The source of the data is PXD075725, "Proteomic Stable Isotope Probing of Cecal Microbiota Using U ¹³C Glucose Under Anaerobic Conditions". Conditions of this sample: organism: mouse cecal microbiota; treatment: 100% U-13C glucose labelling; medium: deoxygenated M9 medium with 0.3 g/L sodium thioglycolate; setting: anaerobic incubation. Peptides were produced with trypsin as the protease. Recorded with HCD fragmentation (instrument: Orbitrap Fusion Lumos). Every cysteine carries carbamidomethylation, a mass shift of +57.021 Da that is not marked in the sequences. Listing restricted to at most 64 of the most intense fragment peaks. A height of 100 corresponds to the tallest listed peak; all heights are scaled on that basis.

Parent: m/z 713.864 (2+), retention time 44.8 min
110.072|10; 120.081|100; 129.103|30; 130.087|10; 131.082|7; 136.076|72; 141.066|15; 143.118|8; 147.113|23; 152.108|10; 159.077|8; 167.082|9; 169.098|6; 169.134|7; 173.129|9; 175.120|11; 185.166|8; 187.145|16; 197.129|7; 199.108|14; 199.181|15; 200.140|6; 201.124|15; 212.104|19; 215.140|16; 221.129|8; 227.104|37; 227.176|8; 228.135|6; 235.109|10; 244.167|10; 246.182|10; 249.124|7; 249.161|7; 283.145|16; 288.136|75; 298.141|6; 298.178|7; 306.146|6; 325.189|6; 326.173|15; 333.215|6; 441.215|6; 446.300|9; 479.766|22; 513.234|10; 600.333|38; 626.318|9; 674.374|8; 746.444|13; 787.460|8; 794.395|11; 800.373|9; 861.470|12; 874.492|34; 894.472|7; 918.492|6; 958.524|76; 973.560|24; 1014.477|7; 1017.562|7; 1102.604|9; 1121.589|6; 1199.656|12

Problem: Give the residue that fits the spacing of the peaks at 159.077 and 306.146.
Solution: Observed difference: 147.069. Matching residue: phenylalanine (F). Residue mass: 147.068.

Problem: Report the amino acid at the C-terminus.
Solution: The residue is lysine (K).

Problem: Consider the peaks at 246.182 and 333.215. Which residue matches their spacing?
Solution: The two peaks differ by 87.033; this matches serine (S), residue mass 87.032.

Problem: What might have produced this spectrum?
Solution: GTFYPDGSGVISVK - 99%

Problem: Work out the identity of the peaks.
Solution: 120.081: imm. F, 129.103: y(1)-H2O+, 130.087: y(1)-NH3+, 131.082: a(2)+, 136.076: imm. Y, 141.066: b(2)-H2O+, 147.113: y(1)+, 159.077: b(2)+, 173.129: internal-IS-CO, 201.124: internal-IS, 221.129: internal-TF-CO, 246.182: y(2)+, 249.124: internal-TF, 288.136: b(3)-H2O+, 306.146: b(3)+, 333.215: y(3)+, 446.300: y(4)+, 479.766: y(10)++, 513.234: internal-PDGSGV, 626.318: y(12)-NH3++, 746.444: y(8)+, 861.470: y(9)+, 958.524: y(10)+, 1121.589: y(11)+

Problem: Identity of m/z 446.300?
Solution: The signal at m/z 446.300 corresponds to y(4)+, namely the last 4 residues (ISVK), charge 1+.